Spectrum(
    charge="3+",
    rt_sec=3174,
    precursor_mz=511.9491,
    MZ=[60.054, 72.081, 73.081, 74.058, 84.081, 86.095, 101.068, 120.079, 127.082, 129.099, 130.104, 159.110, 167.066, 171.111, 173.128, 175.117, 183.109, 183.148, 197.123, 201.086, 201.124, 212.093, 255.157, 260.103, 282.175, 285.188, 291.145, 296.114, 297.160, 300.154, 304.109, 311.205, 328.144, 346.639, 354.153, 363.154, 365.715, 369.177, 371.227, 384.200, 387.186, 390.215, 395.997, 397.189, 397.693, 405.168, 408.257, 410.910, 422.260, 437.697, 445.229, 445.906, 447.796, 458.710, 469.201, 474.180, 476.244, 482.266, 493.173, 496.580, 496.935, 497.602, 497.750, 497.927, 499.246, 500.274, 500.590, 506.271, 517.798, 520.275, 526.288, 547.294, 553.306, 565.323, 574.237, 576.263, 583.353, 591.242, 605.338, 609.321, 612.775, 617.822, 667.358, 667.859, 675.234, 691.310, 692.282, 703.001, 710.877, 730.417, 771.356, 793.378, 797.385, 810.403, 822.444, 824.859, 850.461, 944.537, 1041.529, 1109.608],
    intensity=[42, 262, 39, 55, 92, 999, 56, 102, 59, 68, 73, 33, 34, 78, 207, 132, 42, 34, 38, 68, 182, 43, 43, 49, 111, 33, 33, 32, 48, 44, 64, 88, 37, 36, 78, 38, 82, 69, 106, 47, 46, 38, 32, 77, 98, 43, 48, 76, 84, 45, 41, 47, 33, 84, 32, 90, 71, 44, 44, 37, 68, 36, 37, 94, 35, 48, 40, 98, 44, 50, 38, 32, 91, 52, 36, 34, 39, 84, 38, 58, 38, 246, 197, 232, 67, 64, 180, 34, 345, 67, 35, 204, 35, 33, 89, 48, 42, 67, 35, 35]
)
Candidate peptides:
- ISVEALKPSDTFAR (0.99)
Theoretical neutral mass: 1532.8199 Da; Explained intensity: 50%; Bond coverage: 7 of 13; Protein match: Glycine cleavage system P protein (L484_019506, W9RBP3); Observed mass: 1532.825 Da; Stretches of unproven order: L6-K7, P8-A13
Assigned peaks: y1 = 175.117, y7 = 793.378, y7^2+ = 397.189, y10^2+ = 553.306, y11^2+ = 617.822, y12^2+ = 667.358, y13^2+ = 710.877, b2 = 201.124, b5 = 500.274, b7^2+ = 371.227, y11-NH3^2+ = 609.321, b2-H2O = 183.109, b5-H2O = 482.266, a2 = 173.128, precursor-NH3^3+ = 506.271, EA internal = 201.086, VEA internal = 300.154, SVEA internal = 387.186, imm(V) = 72.081, imm(T) = 74.058, imm(K-NH3) = 84.081, imm(L/I) = 86.095, imm(F) = 120.079, y12^2+ 13C = 667.859

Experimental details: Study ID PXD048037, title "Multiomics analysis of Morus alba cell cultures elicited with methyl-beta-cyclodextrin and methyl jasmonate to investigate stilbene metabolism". Sample species: Morus alba. Protein cleavage by trypsin. For these measurements the instrument was 6550 iFunnel Q-TOF LC/MS and fragmentation was done by CID.